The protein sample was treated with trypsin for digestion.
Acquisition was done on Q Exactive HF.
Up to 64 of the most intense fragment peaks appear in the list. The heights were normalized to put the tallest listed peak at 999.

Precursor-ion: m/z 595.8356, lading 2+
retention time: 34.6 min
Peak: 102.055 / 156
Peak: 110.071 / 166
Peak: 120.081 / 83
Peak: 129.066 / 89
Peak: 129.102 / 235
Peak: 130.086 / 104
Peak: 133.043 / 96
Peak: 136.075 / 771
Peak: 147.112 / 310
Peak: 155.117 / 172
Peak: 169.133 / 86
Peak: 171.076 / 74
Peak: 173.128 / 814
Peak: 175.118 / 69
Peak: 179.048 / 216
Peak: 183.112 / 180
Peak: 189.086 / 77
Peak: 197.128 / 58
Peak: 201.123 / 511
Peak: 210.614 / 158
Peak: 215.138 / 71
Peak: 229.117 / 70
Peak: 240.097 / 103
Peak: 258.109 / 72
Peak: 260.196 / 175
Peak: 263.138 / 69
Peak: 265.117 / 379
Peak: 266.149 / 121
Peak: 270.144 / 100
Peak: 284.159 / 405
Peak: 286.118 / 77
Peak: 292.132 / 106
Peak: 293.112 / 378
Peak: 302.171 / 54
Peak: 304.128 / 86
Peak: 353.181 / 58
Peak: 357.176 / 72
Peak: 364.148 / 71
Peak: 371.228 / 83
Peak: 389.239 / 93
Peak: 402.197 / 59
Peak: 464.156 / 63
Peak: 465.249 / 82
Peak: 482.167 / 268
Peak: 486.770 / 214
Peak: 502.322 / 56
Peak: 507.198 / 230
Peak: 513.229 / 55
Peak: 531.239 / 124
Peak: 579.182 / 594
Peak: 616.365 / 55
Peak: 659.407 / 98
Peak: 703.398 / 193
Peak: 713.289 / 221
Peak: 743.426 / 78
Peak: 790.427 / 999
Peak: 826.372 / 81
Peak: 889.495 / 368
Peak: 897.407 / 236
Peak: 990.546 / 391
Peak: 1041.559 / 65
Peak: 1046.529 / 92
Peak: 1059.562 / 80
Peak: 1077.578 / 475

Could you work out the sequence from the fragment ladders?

The precursor is at m/z 595.8356, its charge is 2+, and its neutral mass is 1189.657 Da.

The y ladder begins at 19.018 (water plus a proton) and is read from the C-terminus:
y1 147.112: +128.094 = K
y2 260.196: +113.084 = L/I
y3 389.239: +129.043 = E
y4 502.322: +113.083 = L/I
y5 616.365: +114.043 = N
y6 703.398: +87.033 = S
y7 790.427: +87.029 = S
y8 889.495: +99.068 = V
y9 990.546: +101.051 = T
y10 1077.578: +87.032 = S
From the last y ion to the whole peptide (MH+): 113.09 = L/I

The b series is read from the N-terminus and starts from a proton (1.007):
b2 201.123: +200.116 = a gap that could be L/I + S, or T + V
b3 302.171: +101.048 = T

Peptide match ISTVSSNLELK; calc. mass 1189.655 Da. The ladders do not distinguish L from I.

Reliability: 0.99
Annotation: Imm-E = 102.055, y1-H2O = 129.102, y1-NH3 = 130.086, y1 = 147.112, int(ST-H2O) = 171.076, a2 = 173.128, b2-H2O = 183.112, int(ST) = 189.086, b2 = 201.123, y2 = 260.196, b3-H2O = 284.159, b3 = 302.171, int(NLE) = 357.176, y3-H2O = 371.228, y3 = 389.239, int(SSNL) = 402.197, y9-H2O++ = 486.770, y4 = 502.322, y5 = 616.365, y6 = 703.398, y7 = 790.427, y8 = 889.495, y9 = 990.546, y10-H2O = 1059.562, y10 = 1077.578